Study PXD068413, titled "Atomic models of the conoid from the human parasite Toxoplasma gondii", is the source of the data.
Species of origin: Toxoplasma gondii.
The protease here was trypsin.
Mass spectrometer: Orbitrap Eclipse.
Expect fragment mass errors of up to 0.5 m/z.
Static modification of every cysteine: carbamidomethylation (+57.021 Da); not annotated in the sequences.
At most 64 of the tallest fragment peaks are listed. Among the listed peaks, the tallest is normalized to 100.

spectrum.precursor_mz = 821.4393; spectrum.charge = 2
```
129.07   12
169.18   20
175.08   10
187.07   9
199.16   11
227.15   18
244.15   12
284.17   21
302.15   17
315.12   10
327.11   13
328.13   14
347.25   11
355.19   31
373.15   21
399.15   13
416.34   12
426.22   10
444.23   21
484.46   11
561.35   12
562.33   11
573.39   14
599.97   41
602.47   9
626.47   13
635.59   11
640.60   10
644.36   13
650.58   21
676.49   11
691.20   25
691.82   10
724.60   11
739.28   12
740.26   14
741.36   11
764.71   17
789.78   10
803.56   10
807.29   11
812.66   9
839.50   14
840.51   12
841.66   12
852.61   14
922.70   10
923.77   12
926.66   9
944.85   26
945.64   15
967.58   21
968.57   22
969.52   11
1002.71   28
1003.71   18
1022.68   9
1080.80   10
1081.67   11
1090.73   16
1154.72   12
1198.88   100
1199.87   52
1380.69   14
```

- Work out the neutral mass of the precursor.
  Neutral mass: 1640.864 Da; formula: (m/z − 1.00728) × 2.

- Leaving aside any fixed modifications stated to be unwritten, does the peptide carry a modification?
  No.

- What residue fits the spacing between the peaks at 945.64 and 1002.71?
  Observed 57.07, residue mass 57.02, matched to glycine (G).

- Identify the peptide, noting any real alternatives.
  EGDAAPVGTTVALLAEK (0.99)

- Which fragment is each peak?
  1198.88  y12
1199.87  y12 13C
599.97  y12++
355.19  b4-H2O
1002.71  y10
373.15  b4
444.23  b5
284.17  b3-H2O
169.18  b2-H2O
1003.71  y10 13C
302.15  b3
945.64  y9
573.39  y5
626.47  y6-H2O or y13-H2O++
644.36  y6
129.07  y1-H2O
347.25  y3
635.59  y13++
426.22  b5-H2O
187.07  b2
812.66  parent-H2O++

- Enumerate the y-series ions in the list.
  y3, y5, y6, y9, y10, y12 and y13.

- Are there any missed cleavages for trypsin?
  No missed cleavages.